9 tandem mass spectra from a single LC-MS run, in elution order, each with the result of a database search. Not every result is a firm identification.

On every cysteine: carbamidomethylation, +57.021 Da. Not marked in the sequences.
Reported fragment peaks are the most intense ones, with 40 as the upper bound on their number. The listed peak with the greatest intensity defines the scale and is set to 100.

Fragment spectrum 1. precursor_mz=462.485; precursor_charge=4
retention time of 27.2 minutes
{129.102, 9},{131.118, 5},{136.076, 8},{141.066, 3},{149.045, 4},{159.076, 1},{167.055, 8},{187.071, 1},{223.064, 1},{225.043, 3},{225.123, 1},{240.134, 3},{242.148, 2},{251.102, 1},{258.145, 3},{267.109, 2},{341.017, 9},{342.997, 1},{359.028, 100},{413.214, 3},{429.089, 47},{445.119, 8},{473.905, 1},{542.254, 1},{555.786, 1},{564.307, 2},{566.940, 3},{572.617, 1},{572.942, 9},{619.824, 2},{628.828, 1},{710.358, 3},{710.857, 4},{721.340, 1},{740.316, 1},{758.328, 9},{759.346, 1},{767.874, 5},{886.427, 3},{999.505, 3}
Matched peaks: 413.21: y3 +HEK, 542.25: y4 +E, 758.33: y6 +SE, 886.43: y7 +K, 999.51: y8 +L, 564.31: y9^2 +K, 628.83: y10^2 +E, 710.36: y11^2 +Y, 473.91: y11^3, 767.87: y12^2 +D, 242.15: b2 +LQ, 129.10: y1-H2O, 258.15: y2-H2O, 740.32: y6-H2O, 555.79: y9-NH3^2, 619.82: y10-H2O^2, 759.35: y12-NH3^2, 225.12: b2-NH3, 136.08: Y immonium, 710.86: y11^2 isotope
Shortlist: {"LQADYEKLKSEEHEK": "confident"}
Share of listed intensity explained: 23%; Backbone bonds with an ion: 10 of 14; Source protein: Kinesin heavy chain isoform 5A (KIF5A, Q12840); Position in protein: 745-759; Observed mass: 1845.911 Da

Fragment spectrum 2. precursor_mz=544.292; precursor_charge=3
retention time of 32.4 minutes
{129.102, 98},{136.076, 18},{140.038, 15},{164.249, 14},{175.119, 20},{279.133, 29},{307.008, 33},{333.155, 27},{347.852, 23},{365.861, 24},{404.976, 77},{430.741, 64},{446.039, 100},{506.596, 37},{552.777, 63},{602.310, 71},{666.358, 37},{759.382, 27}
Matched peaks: 175.12: y1 +R, 430.74: y7^2, 552.78: y9^2 +ED, 602.31: y10^2 +V, 666.36: y11^2 +K, 759.38: y13^2 +GE, 506.60: y13^3
Shortlist: {"LGEKVEDSTMPIRR": "probable"}
Share of listed intensity explained: 41%; Backbone bonds with an ion: 6 of 13; Source protein: Heterochromatin protein 1-binding protein 3 (HP1BP3, Q5SSJ5); Position in protein: 30-43; Observed mass: 1629.854 Da

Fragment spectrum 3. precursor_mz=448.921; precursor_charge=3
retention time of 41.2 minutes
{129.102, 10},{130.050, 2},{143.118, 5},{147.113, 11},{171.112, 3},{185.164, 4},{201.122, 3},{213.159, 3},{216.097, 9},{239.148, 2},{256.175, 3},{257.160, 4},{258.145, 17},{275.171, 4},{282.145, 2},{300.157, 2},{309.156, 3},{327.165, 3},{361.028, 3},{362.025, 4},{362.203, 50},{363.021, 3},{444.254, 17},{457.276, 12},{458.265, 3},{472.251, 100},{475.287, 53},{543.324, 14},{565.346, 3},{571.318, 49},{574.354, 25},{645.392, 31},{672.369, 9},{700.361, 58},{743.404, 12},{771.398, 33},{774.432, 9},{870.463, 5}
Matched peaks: 147.11: y1 +K, 275.17: y2 +Q, 362.20: y3 +S, 475.29: y4 +L, 574.35: y5 +V, 645.39: y6 +A, 774.43: y7 +E, 256.18: b2 +RV, 472.25: b4 +SE, 571.32: b5 +V, 700.36: b6 +E, 771.40: b7 +A, 870.46: b8 +V, 129.10: y1-H2O, 257.16: y2-H2O, 258.15: y2-NH3, 457.28: y4-H2O, 458.27: y4-NH3, 239.15: b2-NH3, 444.25: a4, 543.32: a5, 672.37: a6, 743.40: a7, 143.12: internal AV-CO, 171.11: internal AV, 185.16: internal VL-CO, 201.12: internal LS, 213.16: internal VL, 216.10: internal SQ, 282.15: internal VEA-H2O, 300.16: internal VEA
Shortlist: {"RVSEVEAVLSQK": "confident"}
Share of listed intensity explained: 96%; Backbone bonds with an ion: 9 of 11; Source protein: Citron Rho-interacting kinase (CIT, O14578); Position in protein: 478-489; Observed mass: 1343.741 Da

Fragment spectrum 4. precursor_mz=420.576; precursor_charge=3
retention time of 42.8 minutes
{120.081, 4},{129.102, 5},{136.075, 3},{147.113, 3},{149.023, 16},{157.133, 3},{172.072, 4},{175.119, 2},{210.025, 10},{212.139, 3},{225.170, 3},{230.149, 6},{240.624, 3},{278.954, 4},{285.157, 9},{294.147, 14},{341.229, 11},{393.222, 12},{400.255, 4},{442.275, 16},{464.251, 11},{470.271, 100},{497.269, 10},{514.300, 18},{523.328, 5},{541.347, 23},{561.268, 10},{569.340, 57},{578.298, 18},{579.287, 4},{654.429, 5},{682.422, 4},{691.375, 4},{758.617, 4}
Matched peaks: 147.11: y1 +K, 294.15: y2 +M(+15.99), 464.25: y4 +GL, 578.30: y5 +N, 691.38: y6 +L, 341.23: b3 +RIA, 470.27: b4 +E, 569.34: b5 +V, 682.42: b6 +L, 129.10: y1-H2O, 230.15: y2-CH4SO, 400.26: y4-CH4SO, 514.30: y5-CH4SO, 561.27: y5-NH3, 442.28: a4, 541.35: a5, 654.43: a6, 172.07: internal NG, 285.16: internal LNG
Shortlist: {"RIAEVLNGLM(+15.99)K": "confident"}
Share of listed intensity explained: 79%; Backbone bonds with an ion: 7 of 10; Source protein: Kinesin heavy chain isoform 5A (KIF5A, Q12840); Position in protein: 546-556; Observed mass: 1258.706 Da

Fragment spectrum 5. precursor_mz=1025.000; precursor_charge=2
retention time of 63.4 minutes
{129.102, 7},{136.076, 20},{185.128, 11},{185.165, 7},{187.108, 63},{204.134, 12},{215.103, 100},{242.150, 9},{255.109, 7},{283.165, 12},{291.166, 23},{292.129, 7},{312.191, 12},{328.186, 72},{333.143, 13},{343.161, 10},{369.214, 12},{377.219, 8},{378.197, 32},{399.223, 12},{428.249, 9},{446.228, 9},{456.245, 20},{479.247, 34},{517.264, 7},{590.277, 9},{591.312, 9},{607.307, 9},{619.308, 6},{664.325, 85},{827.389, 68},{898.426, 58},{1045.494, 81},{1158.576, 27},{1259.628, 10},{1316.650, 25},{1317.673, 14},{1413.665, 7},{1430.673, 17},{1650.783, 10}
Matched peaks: 204.13: y2 +GK, 291.17: y3 +S, 378.20: y4 +S, 479.25: y5 +T, 607.31: y6 +Q, 664.33: y7 +G, 827.39: y8 +Y, 898.43: y9 +A, 1045.49: y10 +F, 1158.58: y11 +I, 1259.63: y12 +T, 1316.65: y13 +G, 1650.78: y16 +GYN, 215.10: b2 +DV, 328.19: b3 +L, 399.22: b4 +A, 456.25: b5 +G, 619.31: b6 +Y, 129.10: y1-H2O, 590.28: y6-NH3, 1413.67: y14-NH3, 187.11: a2, 428.25: a5, 591.31: a6, 185.13: internal LA, 242.15: internal LAG, 292.13: internal AGY, 136.08: Y immonium
Shortlist: {"DVLAGYNGTIFAYGQTSSGK": "confident"}
Share of listed intensity explained: 87%; Backbone bonds with an ion: 17 of 19; Source protein: Kinesin heavy chain isoform 5A (KIF5A, Q12840); Position in protein: 73-92; Observed mass: 2047.985 Da

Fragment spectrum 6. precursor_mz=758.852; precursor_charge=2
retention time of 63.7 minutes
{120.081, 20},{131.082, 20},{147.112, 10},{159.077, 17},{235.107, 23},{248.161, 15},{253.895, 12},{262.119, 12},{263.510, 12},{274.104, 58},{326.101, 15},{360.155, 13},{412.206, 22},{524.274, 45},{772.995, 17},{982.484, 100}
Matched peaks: 147.11: y1 +K, 524.27: y4 +FTE, 982.48: y8, 159.08: b2 +SA, 274.10: b3 +D, 131.08: a2, 262.12: internal FN, 360.16: internal PDF, 120.08: F immonium
Shortlist: {"SADFNPDFVFTEK": "probable"}
Share of listed intensity explained: 72%; Backbone bonds with an ion: 5 of 12; Source protein: Probable ATP-dependent RNA helicase DDX27 (DDX27, Q96GQ7); Position in protein: 48-60; Observed mass: 1515.689 Da

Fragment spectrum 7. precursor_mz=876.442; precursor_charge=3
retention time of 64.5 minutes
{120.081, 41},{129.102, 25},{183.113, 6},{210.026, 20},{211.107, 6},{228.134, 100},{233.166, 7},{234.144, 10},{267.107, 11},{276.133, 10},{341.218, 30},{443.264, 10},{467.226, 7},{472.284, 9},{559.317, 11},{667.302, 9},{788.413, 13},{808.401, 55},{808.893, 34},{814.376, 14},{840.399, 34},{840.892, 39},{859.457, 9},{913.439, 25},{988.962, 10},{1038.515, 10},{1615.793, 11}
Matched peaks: 472.28: y4, 559.32: y5 +S, 840.40: y14^2, 228.13: b2 +LN, 341.22: b3 +L, 1615.79: y14-CH4SO, 808.40: y14-CH4SO^2, 211.11: b2-NH3, 276.13: internal FQ, 120.08: F immonium
Shortlist: {"LNLFFQGKPPFM(+15.99)TQQQM(+15.99)SPLSR": "possible"}
Observed mass: 2626.304 Da

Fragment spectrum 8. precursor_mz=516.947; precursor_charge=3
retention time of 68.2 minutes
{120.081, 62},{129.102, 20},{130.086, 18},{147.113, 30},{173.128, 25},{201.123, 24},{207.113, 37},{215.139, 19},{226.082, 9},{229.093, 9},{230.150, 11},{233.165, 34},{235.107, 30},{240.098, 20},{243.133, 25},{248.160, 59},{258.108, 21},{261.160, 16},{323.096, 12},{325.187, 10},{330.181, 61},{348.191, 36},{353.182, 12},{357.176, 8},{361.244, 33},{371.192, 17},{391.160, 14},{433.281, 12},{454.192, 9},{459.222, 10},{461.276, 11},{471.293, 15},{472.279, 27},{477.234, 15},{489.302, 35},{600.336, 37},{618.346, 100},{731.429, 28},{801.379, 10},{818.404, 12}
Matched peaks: 147.11: y1 +K, 248.16: y2 +T, 361.24: y3 +L, 489.30: y4 +Q, 618.35: y5 +E, 731.43: y6 +L, 201.12: b2 +IS, 348.19: b3 +F, 461.28: b4 +L, 818.40: b7 +ENN, 129.10: y1-H2O, 130.09: y1-NH3, 230.15: y2-H2O, 471.29: y4-H2O, 472.28: y4-NH3, 600.34: y5-H2O, 330.18: b3-H2O, 801.38: b7-NH3, 173.13: a2, 433.28: a4, 207.11: internal SF-CO, 215.14: internal LT, 229.09: internal NN, 233.17: internal FL-CO, 235.11: internal SF, 240.10: internal EQ-H2O, 243.13: internal LE, 258.11: internal EQ, 261.16: internal FL, 353.18: internal LEQ-H2O, 357.18: internal LEN, 371.19: internal LEQ, 477.23: internal SFLE, 120.08: F immonium
Shortlist: {"ISFLENNLEQLTK": "confident"}
Share of listed intensity explained: 94%; Backbone bonds with an ion: 9 of 12; Observed mass: 1547.819 Da

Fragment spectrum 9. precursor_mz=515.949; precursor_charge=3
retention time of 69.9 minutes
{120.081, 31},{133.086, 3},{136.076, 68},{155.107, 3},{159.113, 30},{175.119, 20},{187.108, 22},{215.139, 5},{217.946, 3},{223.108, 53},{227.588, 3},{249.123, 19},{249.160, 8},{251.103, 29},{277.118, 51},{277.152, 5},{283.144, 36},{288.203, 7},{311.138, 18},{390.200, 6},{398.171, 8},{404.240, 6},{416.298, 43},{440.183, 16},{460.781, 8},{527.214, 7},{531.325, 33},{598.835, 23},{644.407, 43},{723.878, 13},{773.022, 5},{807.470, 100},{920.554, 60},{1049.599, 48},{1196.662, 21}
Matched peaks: 175.12: y1 +R, 288.20: y2 +I, 416.30: y3 +K, 531.33: y4 +D, 644.41: y5 +L, 807.47: y6 +Y, 404.24: y6^2, 920.55: y7 +I, 460.78: y7^2, 1049.60: y8 +E, 1196.66: y9 +F, 598.84: y9^2, 723.88: y11^2 +SY, 187.11: b2 +VS, 159.11: a2, 223.11: internal SY-CO, 249.12: internal FE-CO, 251.10: internal SY, 277.12: internal FE, 283.14: internal YF-CO, 311.14: internal YF, 390.20: internal FEI, 398.17: internal SYF, 440.18: internal YFE, 527.21: internal SYFE, 120.08: F immonium, 136.08: Y immonium
Shortlist: {"VSYFEIYLDKIR": "confident"}
Share of listed intensity explained: 96%; Backbone bonds with an ion: 11 of 11; Observed mass: 1544.825 Da

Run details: Derived from Homo sapiens. The study asks how ALS-linked KIF5A mutations causing exon 27 skipping alter the motor protein's function and interactions. V5-tagged wild-type KIF5A or the ALS mutant lacking exon 27 was expressed in a neuroblastoma cell line, immunoprecipitated, and its interacting proteins were identified by LC-MS/MS. The protease here was trypsin.